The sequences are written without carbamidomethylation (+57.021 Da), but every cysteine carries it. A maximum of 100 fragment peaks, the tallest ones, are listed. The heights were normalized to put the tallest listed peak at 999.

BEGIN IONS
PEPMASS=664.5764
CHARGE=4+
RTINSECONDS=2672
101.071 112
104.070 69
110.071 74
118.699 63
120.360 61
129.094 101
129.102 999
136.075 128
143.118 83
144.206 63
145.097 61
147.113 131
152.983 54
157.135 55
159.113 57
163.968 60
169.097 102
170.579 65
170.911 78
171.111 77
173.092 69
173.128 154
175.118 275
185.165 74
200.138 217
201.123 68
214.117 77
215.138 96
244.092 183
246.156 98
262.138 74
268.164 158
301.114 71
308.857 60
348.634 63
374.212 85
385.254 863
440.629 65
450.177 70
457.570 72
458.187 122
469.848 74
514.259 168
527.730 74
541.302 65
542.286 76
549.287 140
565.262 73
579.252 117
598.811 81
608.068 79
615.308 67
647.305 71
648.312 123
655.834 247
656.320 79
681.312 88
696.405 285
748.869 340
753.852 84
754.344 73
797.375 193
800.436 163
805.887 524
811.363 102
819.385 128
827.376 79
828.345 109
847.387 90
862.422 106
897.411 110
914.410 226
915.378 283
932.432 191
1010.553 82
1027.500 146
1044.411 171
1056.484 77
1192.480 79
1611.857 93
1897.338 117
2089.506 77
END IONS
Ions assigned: y3 = 385.254 | y15²⁺ = 805.887 | y14²⁺ = 748.869 | y6 = 696.405 | y1 = 175.118 | y12²⁺ = 655.834 | b10-H2O = 914.410 | b2 = 200.138 | y15-NH3²⁺ = 797.375 | b10 = 932.432 | internal DAG = 244.092 | b11-H2O²⁺ = 514.259 | b11-H2O = 1027.500 | y24³⁺ = 819.385 | internal PASSD = 458.187 | y16²⁺ = 862.422 | y9 = 1010.553 | y11²⁺ = 598.811 | b9-H2O = 827.376 | b6 = 542.286 | internal NGE = 301.114 | y10²⁺ = 541.302
Sequence: AKPASSDTSSLNGENDAGEKPVDPIR, probability 90%
Share of listed intensity explained: 42%
Order not fixed by the main ion series: A1-K2, P3-S6, D7-S10, G13-E14, G18-K20, P21-D23, P24-I25

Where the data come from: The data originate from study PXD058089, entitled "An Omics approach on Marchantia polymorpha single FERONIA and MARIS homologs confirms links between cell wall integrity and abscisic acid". The sample is from Marchantia polymorpha. Experimental condition: run type: fraction series; material: thallus with rhizoids; pooled conditions: Tak-1, Tak-2, Mpfer-1, Mpmri-1; extract: strong cation exchange fractionation; fraction: SCX fraction 6. Protein digestion was performed with trypsin. Note that the data were acquired on Q Exactive Plus with HCD fragmentation.